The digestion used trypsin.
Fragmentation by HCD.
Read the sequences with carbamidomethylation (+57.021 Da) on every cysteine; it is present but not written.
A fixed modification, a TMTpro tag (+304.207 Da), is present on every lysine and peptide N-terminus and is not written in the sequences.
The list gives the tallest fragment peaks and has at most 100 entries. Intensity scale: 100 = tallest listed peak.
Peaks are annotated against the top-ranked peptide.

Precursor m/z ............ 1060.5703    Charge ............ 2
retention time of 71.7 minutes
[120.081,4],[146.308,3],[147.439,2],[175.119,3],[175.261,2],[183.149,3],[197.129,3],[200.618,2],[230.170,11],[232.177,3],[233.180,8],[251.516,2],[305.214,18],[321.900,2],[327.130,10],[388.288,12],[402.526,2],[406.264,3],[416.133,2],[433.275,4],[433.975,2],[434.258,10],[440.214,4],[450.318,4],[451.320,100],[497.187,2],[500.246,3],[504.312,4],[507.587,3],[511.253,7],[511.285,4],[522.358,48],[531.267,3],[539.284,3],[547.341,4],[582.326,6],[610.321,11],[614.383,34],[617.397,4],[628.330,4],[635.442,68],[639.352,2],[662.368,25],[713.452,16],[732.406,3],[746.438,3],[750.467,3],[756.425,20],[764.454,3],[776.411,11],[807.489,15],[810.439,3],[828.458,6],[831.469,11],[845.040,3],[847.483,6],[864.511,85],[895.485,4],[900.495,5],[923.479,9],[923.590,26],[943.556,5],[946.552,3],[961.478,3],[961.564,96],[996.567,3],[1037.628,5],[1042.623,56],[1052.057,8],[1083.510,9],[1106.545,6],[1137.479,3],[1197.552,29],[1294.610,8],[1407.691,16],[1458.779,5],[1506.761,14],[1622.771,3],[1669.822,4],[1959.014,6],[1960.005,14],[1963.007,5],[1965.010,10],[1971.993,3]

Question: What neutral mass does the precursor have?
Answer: 2119.126 Da, the result of (m/z minus 1.00728) times 2.

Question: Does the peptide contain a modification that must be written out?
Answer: None to report.

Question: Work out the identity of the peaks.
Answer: imm(F) at 120.081 | tag ion at 305.214 | a1 at 406.264 | b1 at 434.258 | y1 at 451.320 | b2 at 547.341 | y2 at 614.383 | b3 at 662.368 | y3 at 713.452 | b4 at 776.411 | a5 at 895.485 | b5 at 923.479 | y5 at 923.590 | y6 at 1037.628 | prec-NH3++ at 1052.057 | b6 at 1083.510 | b7 at 1197.552 | b8 at 1294.610 | b9 at 1407.691 | y9 at 1458.779 | b10 at 1506.761 | b11 at 1669.822

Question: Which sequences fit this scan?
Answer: ELDNFCNPIVYK, 99%

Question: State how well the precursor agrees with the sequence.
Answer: The computed m/z is 1060.5707; the error is therefore -0.4 ppm.

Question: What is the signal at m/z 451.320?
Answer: mz=451.320; ion=y1; description=the last residue (K), charge 1+

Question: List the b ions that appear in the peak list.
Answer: b1, b2, b3, b4, b5, b6, b7, b8, b9, b10 and b11.